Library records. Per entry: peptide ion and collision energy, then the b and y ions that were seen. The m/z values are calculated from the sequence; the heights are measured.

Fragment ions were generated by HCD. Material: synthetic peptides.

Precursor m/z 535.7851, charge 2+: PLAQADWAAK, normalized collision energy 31
147.113	41	y1
211.144	85	b2
218.150	21	y2
282.181	32	b3
289.187	13	y3
395.198	3	y7²⁺
410.240	13	b4
430.717	1	y8²⁺
475.266	30	y4
481.277	5	b5
487.259	2	y9²⁺
590.293	11	y5
596.304	12	b6
661.330	27	y6
782.383	3	b7
789.389	22	y7
853.420	4	b8
860.426	100	y8
924.457	2	b9
973.510	32	y9

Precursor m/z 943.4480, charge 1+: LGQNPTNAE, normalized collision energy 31
171.113	5	b2
219.098	3	y2
299.171	7	b3
333.140	12	y3
413.214	17	b4
434.188	5	y4
510.267	5	b5
531.241	100	y5
611.315	7	b6
645.284	15	y6
725.358	7	b7
796.395	14	b8

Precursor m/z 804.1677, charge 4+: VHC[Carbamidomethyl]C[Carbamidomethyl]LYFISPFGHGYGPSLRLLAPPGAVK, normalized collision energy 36
147.113	42	y1
236.150	2	y5²⁺
237.135	100	b2
246.181	22	y2
317.218	7	y3
374.240	3	y4
397.165	25	b3
471.293	16	y5
490.710	2	b7²⁺
557.196	12	b4
568.345	70	y6
578.333	7	y17³⁺
639.382	9	y7
659.914	3	y13²⁺
670.280	24	b5
678.714	7	y20³⁺
688.425	6	y14²⁺
707.725	4	y21³⁺
752.466	3	y8
769.956	5	y15²⁺
798.467	20	y16²⁺
833.343	29	b6
866.996	12	y17²⁺
882.775	3	b23³⁺
895.507	19	y18²⁺
966.484	2	b26³⁺
969.041	3	y19²⁺
980.412	23	b7
1017.568	21	y20²⁺
1061.084	15	y21²⁺
1093.496	3	b8
1180.528	4	b9
1191.160	3	y23²⁺
1318.821	6	y13
1375.842	9	y14
1538.905	4	y15
1595.927	8	y16

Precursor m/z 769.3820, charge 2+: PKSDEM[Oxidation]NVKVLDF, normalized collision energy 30
166.086	15	y1
226.155	51	b2
281.113	33	y2
394.197	10	y3
428.214	21	b4
523.253	28	b9²⁺
572.787	65	b10²⁺
621.361	27	y5
629.329	62	b11²⁺
686.842	100	b12²⁺
720.856	15	y12²⁺
917.403	40	b8
981.507	13	y8
1045.498	12	b9
1144.567	18	b10
1312.609	29	y11

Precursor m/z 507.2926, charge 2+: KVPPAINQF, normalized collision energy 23
166.086	25	y1
228.171	59	b2
294.145	12	y2
303.702	2	b6²⁺
325.223	14	b3
360.724	9	b7²⁺
408.188	15	y3
422.276	1	b4
424.753	20	b8²⁺
493.313	14	b5
521.272	2	y4
592.309	2	y5
606.397	40	b6
689.362	19	y6
720.440	23	b7
786.414	100	y7
848.499	29	b8

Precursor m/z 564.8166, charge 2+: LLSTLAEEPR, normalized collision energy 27
175.119	2	y1
227.175	41	b2
272.172	16	y2
314.207	9	b3
357.693	2	y6²⁺
401.214	8	y3
408.217	2	y7²⁺
415.255	8	b4
451.733	2	y8²⁺
508.275	6	y9²⁺
528.339	3	b5
530.257	17	y4
601.294	56	y5
714.378	55	y6
815.426	21	y7
857.461	1	b8
902.458	100	y8
1015.542	6	y9

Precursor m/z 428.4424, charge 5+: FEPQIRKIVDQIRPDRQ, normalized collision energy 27
277.118	43	b2
303.178	7	y2
392.725	14	y6²⁺
456.754	57	y7²⁺
508.630	14	y12³⁺
514.268	36	y8²⁺
515.257	14	y4
546.325	79	y13³⁺
563.802	36	y9²⁺
589.011	100	y14³⁺
620.344	14	y10²⁺

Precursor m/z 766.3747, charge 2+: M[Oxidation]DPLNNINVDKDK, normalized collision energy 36
147.113	36	y1
262.140	85	y2
263.070	100	b2
360.122	51	b3
390.235	73	y3
473.206	9	b4
505.262	75	y4
530.275	7	y9²⁺
586.817	11	y10²⁺
604.330	37	y5
635.344	84	y11²⁺
718.373	99	y6
831.457	41	y7
945.500	56	y8
1059.543	93	y9
1172.627	33	y10
1269.680	46	y11

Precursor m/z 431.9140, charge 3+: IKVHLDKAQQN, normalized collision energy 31
133.061	93	y1
239.660	8	b4²⁺
242.186	19	b2
261.119	16	y2
353.716	8	b6²⁺
460.215	16	y4
477.244	60	y8²⁺
478.314	38	b4
517.311	30	b9²⁺
526.778	37	y9²⁺
588.310	11	y5
590.825	100	y10²⁺
703.337	28	y6
706.425	12	b6
816.421	34	y7
953.480	9	y8

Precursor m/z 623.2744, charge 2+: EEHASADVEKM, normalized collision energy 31
150.058	13	y1
259.092	4	b2
278.153	84	y2
396.151	57	b3
407.196	19	y3
467.188	33	b4
494.232	100	y9²⁺
506.264	21	y4
548.749	17	b10²⁺
554.221	13	b5
558.753	10	y10²⁺
621.291	6	y5
625.258	8	b6
692.328	9	y6
740.285	48	b7
779.360	37	y7
839.353	52	b8
850.398	44	y8
968.396	79	b9
987.456	11	y9
1096.491	3	b10

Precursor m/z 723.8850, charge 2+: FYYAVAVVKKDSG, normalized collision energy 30
163.071	2	y2
311.139	100	b2
402.235	4	y8²⁺
406.193	27	y4
451.769	7	y9²⁺
474.202	56	b3
487.287	8	y10²⁺
534.288	40	y5
545.239	41	b4
568.819	37	y11²⁺
633.357	36	y6
642.853	7	b11²⁺
644.308	10	b5
650.351	11	y12²⁺
686.369	3	b12²⁺
715.345	16	b6
732.425	35	y7
803.462	75	y8
814.413	6	b7
902.531	35	y9
973.568	36	y10
1136.631	26	y11

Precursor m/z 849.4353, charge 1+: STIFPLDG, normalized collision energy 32
189.087	5	b2
191.066	2	y2
302.171	22	b3
304.150	11	y3
401.203	100	y4
449.239	4	b4
546.292	4	b5
548.271	28	y5

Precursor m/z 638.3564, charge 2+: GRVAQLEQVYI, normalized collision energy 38
132.102	10	y1
214.130	3	b2
256.651	4	b5²⁺
295.165	38	y2
313.198	7	b3
377.714	6	b7²⁺
384.235	7	b4
491.277	2	b9²⁺
512.294	31	b5
625.378	34	b6
754.421	72	b7
882.479	100	b8
981.548	29	b9
1144.611	3	b10